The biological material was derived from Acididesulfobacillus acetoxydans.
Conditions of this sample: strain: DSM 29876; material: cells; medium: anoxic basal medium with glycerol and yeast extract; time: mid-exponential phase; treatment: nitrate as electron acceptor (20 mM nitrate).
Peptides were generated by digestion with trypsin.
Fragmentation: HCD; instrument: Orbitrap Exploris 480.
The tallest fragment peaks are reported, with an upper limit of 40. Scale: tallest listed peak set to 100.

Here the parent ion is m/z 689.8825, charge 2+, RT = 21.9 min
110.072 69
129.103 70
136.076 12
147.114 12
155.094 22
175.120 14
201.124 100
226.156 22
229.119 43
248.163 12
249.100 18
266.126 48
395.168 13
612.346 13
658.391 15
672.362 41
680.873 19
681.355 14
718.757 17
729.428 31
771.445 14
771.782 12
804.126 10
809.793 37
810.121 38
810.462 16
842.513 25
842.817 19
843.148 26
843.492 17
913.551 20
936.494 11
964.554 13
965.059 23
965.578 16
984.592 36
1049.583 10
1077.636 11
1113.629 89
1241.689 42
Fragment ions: 110.072: Imm-H | 175.120: y1 | 249.100: b2-NH3 | 266.126: b2 | 395.168: b3 | 612.346: y11-H2O++ | 658.391: y5 | 680.873: precursor-H2O++ | 729.428: y6 | 842.513: y7 | 913.551: y8 | 984.592: y9 | 1113.629: y10 | 1241.689: y11
Ranking:
* HQEAAIALLQER (0.99)
Formula: C59H99N19O19
Monoisotopic mass: 1377.7365 Da
Mass error: +10.1 ppm
Matched intensity: 41%
Cleavages seen: 8 of 11
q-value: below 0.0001
Protein match: Uncharacterized protein (DEACI_1926, A0A8S0WFQ9)
Protein positions: 201-212
Neutral mass: 1377.750 Da
Order not fixed by the main ion series: L8-E11